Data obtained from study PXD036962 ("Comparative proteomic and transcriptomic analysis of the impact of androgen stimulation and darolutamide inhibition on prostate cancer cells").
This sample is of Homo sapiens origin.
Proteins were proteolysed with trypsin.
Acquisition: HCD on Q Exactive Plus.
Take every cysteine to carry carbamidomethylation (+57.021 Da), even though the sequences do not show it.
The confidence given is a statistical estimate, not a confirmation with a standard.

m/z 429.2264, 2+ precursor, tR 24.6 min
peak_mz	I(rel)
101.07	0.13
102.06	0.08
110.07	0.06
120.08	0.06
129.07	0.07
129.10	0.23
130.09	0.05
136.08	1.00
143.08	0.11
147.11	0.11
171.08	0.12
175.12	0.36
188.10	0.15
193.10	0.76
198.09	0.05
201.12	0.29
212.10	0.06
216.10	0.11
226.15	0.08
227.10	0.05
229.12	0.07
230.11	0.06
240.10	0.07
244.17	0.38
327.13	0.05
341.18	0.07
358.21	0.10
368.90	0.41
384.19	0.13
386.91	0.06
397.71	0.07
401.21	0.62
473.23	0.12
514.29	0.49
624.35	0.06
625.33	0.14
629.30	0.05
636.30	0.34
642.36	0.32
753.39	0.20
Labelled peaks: 101.07: Q immonium, 102.06: E immonium, 175.12: y1, 188.10: a2, 198.09: b2-H2O, 216.10: b2, 327.13: b3-NH3, 384.19: y3-NH3, 401.21: y3, 624.35: y5-H2O, 625.33: y5-NH3, 642.36: y5
Candidate sequences:
  NTQLPER	confident
Mods: none
Molecular formula: C35H60N12O13
Explained intensity: 28%
Protein's organism: Homo sapiens
Order taken from the database: N1-T2, Q3-L4, P5-E6